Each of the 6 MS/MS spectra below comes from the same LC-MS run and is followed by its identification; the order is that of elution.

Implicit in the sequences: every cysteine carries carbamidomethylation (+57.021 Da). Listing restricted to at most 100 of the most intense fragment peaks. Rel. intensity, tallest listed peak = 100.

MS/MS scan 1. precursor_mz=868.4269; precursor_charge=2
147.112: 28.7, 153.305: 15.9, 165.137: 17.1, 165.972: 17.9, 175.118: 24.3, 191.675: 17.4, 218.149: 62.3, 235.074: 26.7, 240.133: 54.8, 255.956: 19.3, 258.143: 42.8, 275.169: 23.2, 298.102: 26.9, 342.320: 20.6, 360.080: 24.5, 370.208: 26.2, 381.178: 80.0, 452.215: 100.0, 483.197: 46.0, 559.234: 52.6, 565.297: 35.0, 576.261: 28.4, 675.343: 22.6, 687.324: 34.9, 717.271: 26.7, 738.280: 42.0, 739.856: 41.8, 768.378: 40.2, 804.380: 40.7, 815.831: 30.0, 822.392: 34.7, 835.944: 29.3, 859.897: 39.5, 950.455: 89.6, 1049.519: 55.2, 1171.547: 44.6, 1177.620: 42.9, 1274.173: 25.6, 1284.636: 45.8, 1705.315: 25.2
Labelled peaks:
147.112: y1
218.149: y2
235.074: internal AM[Dioxidation]
240.133: b2-H2O
258.143: b2
381.178: y3
452.215: y4
559.234: b5
565.297: y5
687.324: b6
739.856: y13++
768.378: b7-H2O
804.380: y14++
822.392: y7
950.455: y8
1049.519: y9
1171.547: b10
1177.620: y10
1284.636: b11
Candidate: KEGEDKVQEQIAM[Dioxidation]AK (90%)
Organism: Flavobacterium johnsoniae

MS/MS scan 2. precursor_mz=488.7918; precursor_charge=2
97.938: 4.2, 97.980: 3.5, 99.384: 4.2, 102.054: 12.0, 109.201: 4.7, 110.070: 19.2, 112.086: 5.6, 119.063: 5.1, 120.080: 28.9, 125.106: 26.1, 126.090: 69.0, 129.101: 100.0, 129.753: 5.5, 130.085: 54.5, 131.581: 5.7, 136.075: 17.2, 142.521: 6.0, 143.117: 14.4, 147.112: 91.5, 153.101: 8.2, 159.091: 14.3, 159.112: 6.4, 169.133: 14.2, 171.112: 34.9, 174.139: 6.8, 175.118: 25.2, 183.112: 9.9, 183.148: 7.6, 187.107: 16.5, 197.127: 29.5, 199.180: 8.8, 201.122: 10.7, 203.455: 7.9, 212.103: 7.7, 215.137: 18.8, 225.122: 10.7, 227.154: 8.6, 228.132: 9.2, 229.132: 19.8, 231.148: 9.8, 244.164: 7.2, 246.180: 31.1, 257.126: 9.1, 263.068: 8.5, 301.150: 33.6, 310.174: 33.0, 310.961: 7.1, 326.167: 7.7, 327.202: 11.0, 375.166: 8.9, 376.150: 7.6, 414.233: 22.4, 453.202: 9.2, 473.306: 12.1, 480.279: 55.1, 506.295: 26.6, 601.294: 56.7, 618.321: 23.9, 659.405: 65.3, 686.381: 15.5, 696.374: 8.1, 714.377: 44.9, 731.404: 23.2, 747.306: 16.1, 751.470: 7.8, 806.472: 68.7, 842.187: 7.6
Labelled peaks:
120.080: immonium F
129.101: y1-H2O
130.085: y1-NH3
143.117: a1
147.112: y1
159.112: internal SV-CO
171.112: b1
187.107: internal SV
228.132: internal NL
246.180: y2
301.150: b2-NH3
327.202: internal VNL
414.233: internal SVNL
473.306: y4
480.279: precursor-NH3++
601.294: b5-NH3
618.321: b5
659.405: y6
714.377: b6-NH3
731.404: b6
806.472: y7
Candidate: [Acetyl]-KFSVNLVK (90%)
Organism: Flavobacterium johnsoniae

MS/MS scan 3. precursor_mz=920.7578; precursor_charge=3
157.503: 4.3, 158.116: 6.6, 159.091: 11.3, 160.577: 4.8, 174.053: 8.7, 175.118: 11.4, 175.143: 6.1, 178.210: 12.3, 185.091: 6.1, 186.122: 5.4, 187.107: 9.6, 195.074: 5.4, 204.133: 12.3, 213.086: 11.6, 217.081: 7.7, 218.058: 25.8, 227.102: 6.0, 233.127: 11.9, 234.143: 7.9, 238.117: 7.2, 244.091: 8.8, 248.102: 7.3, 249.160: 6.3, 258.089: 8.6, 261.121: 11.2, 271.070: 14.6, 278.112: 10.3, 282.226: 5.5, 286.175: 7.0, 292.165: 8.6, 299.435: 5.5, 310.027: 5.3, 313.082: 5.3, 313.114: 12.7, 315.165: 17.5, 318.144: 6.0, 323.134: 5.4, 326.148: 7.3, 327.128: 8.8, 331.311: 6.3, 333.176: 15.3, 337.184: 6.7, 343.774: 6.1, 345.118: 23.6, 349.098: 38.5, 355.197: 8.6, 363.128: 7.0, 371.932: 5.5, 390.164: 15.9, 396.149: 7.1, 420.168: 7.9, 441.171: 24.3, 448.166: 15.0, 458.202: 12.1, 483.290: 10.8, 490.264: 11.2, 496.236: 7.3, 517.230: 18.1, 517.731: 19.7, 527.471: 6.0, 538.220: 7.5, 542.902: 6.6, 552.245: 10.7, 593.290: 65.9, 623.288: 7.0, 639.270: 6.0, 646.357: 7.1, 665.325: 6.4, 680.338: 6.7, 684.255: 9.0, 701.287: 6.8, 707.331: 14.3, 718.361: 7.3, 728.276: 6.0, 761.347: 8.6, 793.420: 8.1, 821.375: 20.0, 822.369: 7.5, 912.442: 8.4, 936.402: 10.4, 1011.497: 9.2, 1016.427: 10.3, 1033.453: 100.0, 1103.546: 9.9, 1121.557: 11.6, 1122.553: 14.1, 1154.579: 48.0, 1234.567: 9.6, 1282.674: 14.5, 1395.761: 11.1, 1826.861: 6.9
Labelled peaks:
159.091: immonium W
186.122: y2-H2O
187.107: y2-NH3
204.133: y2
248.102: b2
315.165: y3-H2O
327.128: internal PDN
333.176: y3
345.118: b3-H2O
355.197: internal PASV
363.128: b3
390.164: internal PYE
441.171: internal PDNN
458.202: b4-H2O
496.236: y4
517.230: y9++
517.731: y9++ 13C
538.220: internal PDNNP
593.290: y5
639.270: b5
701.287: internal PDNNPY
707.331: y6
821.375: y7
936.402: y8
1016.427: y9-NH3
1033.453: y9
1103.546: b10-H2O
1121.557: b10
1122.553: b10 13C
Candidate: GW[Trp->Kynurenin]DLYKPASVYNESLPDNNPYEGK (90%)
Organism: Flavobacterium johnsoniae

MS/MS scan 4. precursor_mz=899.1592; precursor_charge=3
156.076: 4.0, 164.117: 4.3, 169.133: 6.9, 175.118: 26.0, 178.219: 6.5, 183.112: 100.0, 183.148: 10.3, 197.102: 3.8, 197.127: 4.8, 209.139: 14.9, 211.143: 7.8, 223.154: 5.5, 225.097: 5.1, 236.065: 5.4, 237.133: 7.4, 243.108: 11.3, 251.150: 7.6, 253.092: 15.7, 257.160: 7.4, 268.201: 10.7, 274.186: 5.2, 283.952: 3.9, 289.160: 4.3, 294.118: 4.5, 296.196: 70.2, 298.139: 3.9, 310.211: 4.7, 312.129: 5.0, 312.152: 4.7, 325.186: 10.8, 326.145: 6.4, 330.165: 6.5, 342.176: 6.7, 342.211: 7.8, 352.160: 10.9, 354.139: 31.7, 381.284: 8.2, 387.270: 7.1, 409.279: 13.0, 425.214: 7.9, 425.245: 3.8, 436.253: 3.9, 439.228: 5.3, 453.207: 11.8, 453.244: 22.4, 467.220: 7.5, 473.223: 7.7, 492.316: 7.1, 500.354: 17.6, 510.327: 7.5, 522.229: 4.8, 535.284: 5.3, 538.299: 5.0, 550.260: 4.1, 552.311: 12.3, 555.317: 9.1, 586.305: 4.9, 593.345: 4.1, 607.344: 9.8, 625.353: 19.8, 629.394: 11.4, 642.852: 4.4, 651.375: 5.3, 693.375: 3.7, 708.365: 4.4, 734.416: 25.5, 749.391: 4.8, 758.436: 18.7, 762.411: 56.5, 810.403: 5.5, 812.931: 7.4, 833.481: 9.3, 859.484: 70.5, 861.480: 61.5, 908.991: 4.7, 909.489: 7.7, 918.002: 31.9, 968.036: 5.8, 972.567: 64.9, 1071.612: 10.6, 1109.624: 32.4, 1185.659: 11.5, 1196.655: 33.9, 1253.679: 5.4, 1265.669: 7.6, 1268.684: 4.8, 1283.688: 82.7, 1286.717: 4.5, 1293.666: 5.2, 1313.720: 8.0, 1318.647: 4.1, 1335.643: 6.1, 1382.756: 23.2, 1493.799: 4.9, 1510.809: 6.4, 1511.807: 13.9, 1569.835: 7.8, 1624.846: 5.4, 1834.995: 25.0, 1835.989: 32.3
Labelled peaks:
169.133: internal VP-CO
175.118: y1
183.112: b2
183.148: internal PL-CO
197.102: internal SH-CO
197.127: internal VP
209.139: internal HV-CO
211.143: internal PL
223.154: internal HL-CO
225.097: internal SH
237.133: internal HV
243.108: internal NQ
251.150: internal HL
253.092: internal DH
257.160: y2-NH3
268.201: a3
274.186: y2
294.118: internal SSH-H2O
296.196: b3
310.211: internal VPL
312.129: internal SSH
312.152: internal LTD-H2O
325.186: internal PLN
330.165: internal LTD
342.176: internal NQV
352.160: internal DHV
354.139: internal TDH
381.284: a4
387.270: y3
409.279: b4
425.214: internal SSHL
439.228: internal SHLT
453.207: internal TDHV
453.244: internal PLNQ
467.220: internal LTDH
473.223: internal LTEE
492.316: b5-H2O
500.354: y4
510.327: b5
552.311: internal PLNQV
555.317: y9++
607.344: b6-H2O
625.353: b6
629.394: y5
734.416: a7
758.436: y6
762.411: b7
812.931: y14++
833.481: a8
859.484: y7
861.480: b8
908.991: y16-H2O++
909.489: y16-NH3++
918.002: y16++
972.567: y8
1071.612: b10
1109.624: y9
1185.659: b11
1196.655: y10
1265.669: y11-H2O
1283.688: y11
1313.720: b12
1382.756: y12
1493.799: y13-NH3
1510.809: y13
1624.846: y14
1834.995: y16
1835.989: y16 13C
Candidate: [Delta:H(2)C(2)]-VGLLTDHVPLNQVSSHLTEELIVR (90%)
Organism: Flavobacterium johnsoniae

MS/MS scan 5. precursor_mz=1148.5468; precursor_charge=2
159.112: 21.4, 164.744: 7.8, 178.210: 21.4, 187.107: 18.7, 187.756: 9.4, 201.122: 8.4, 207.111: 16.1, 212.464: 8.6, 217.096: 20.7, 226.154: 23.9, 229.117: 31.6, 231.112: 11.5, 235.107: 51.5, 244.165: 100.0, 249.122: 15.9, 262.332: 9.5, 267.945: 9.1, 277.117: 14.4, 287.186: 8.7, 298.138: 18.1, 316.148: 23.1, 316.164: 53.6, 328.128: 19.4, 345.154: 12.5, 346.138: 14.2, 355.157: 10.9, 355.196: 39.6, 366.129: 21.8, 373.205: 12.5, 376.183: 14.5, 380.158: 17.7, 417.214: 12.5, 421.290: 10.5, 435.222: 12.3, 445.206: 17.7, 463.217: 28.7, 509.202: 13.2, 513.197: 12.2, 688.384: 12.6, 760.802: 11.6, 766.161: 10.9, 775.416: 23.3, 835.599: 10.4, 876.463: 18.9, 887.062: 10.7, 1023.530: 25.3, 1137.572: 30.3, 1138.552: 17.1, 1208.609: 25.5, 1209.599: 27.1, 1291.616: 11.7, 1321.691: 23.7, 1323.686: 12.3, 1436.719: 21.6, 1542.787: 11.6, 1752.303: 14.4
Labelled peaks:
159.112: internal SV-CO
187.107: internal SV
201.122: internal VE-CO
207.111: a2
217.096: b2-H2O
226.154: y2-H2O
229.117: internal VE
231.112: internal FT-H2O
235.107: b2
244.165: y2
249.122: internal FT
277.117: internal EF
298.138: internal SVE-H2O
316.148: internal SVE
316.164: b3-H2O
355.196: y3-H2O
366.129: internal SYD
373.205: y3
376.183: internal VEF
435.222: a4
445.206: b4-H2O
463.217: b4
513.197: internal FSYD
688.384: y6
775.416: y7
876.463: y8
1023.530: y9
1137.572: y10
1208.609: y11
1321.691: y12
1436.719: y13
Candidate: FSVEFSYDLANFTSTTLEPK (99%)
Organism: Flavobacterium johnsoniae

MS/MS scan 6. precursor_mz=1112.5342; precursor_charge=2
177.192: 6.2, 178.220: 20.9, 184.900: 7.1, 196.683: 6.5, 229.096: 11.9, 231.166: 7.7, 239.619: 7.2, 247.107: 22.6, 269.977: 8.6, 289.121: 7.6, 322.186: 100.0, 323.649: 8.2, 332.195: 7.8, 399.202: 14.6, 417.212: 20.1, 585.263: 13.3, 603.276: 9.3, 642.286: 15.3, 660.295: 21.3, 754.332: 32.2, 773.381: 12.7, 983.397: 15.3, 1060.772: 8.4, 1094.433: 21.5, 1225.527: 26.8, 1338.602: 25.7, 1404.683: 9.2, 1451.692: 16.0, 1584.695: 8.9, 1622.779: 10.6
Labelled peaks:
229.096: b2-H2O
247.107: b2
322.186: y2
332.195: a3
399.202: b4-H2O
417.212: b4
585.263: b6-H2O
603.276: b6
642.286: b7-H2O
660.295: b7
754.332: y6
773.381: b8
983.397: y8
1094.433: y9-H2O
1225.527: y10
1338.602: y11
1451.692: y12
Candidate: [Acetyl]-FGIGADGLILLENDSETDFR (85%); alternatively something else (15%)
Organism: Flavobacterium johnsoniae

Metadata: The sample is from Flavobacterium johnsoniae UW101. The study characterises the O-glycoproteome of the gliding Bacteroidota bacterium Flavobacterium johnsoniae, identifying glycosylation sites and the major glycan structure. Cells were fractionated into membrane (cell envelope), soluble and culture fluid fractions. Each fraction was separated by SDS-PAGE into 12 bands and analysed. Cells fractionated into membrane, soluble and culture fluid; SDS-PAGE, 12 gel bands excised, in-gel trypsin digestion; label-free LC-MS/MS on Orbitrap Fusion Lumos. Sample details: strain: UW101; material: soluble fraction; extract: SDS-PAGE gel bands, trypsin digest. Digestion of the proteins employed trypsin. The instrument in this experiment was Orbitrap Fusion Lumos.